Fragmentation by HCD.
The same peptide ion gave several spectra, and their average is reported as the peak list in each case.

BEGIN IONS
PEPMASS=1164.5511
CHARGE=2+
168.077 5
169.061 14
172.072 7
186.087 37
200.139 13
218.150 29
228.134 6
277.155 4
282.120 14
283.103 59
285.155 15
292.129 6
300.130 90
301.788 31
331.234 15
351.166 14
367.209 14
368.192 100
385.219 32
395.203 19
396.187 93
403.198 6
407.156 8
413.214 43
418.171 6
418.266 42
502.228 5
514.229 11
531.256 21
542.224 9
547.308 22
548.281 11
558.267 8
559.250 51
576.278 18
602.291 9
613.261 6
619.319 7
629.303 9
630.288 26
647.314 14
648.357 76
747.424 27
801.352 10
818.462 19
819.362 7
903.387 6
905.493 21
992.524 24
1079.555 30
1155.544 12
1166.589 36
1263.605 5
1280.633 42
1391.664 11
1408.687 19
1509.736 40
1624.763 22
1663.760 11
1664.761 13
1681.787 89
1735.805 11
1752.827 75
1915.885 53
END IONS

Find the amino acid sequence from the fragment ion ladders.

The precursor has m/z 1164.5511 and charge 2+, which gives a neutral mass of 2327.088 Da.

y series, read from the C-terminus, beginning at water plus a proton (19.018):
y2 218.150: +199.132 = tentatively A + K, order unknown
y3 331.234: +113.084 = L/I
y4 418.266: +87.032 = S
y5 547.308: +129.042 = E
y6 648.357: +101.049 = T
y7 747.424: +99.067 = V
y8 818.462: +71.038 = A
y9 905.493: +87.031 = S
y10 992.524: +87.031 = S
y11 1079.555: +87.031 = S
y12 1166.589: +87.034 = S
y13 1280.633: +114.044 = N
y14 1408.687: +128.054 = Q
y15 1509.736: +101.049 = T
y16 1624.763: +115.027 = D
y17 1681.787: +57.024 = G
y18 1752.827: +71.040 = A
y19 1915.885: +163.058 = Y
MH+ - last y ion: 412.21 = an unresolved gap

b series, read from the N-terminus, beginning at a proton (1.007):
b2 186.087: +185.080 = tentatively A + N, or G + Q, order unknown
b3 300.130: +114.043 = N
b4 413.214: +113.084 = L/I
b5 576.278: +163.064 = Y
b6 647.314: +71.036 = A
b8 819.362: +172.048 = tentatively D + G, order unknown

The steps fix {185.080}NLYAGDTQNSSSSAVTESL{199.132}, where a mass stands for residues that they leave open. L is written for L/I.

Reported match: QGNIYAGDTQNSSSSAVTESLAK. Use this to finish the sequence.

185.080 Da is QG, whose residues add up to 185.080.
199.132 Da is AK, whose residues add up to 199.132.
The whole peptide comes to 2327.088 Da, against 2327.088 measured.

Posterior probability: 0.99
Assignments: 218.150 (y2); 331.234 (y3); 418.266 (y4); 547.308 (y5); 648.357 (y6); 747.424 (y7); 818.462 (y8); 905.493 (y9); 992.524 (y10); 1079.555 (y11); 1166.589 (y12); 1280.633 (y13); 1408.687 (y14); 1509.736 (y15); 1624.763 (y16); 1681.787 (y17); 1752.827 (y18); 1915.885 (y19); 186.087 (b2); 300.130 (b3); 413.214 (b4); 576.278 (b5); 647.314 (b6); 819.362 (b8); 200.139 (y2-H2O); 1263.605 (y13-NH3); 1391.664 (y14-NH3); 1664.761 (y17-NH3); 1735.805 (y18-NH3); 168.077 (b2-H2O); 169.061 (b2-NH3); 282.120 (b3-H2O); 283.103 (b3-NH3); 395.203 (b4-H2O); 396.187 (b4-NH3); 558.267 (b5-H2O); 559.250 (b5-NH3); 629.303 (b6-H2O); 630.288 (b6-NH3); 801.352 (b8-H2O); 903.387 (b9-NH3); 385.219 (a4); 548.281 (a5); 619.319 (a6); 1155.544 (precursor-H2O++); 172.072 (internal GN); 228.134 (internal NI); 277.155 (internal IY); 285.155 (internal GNI); 292.129 (internal YAG); 407.156 (internal YAGD)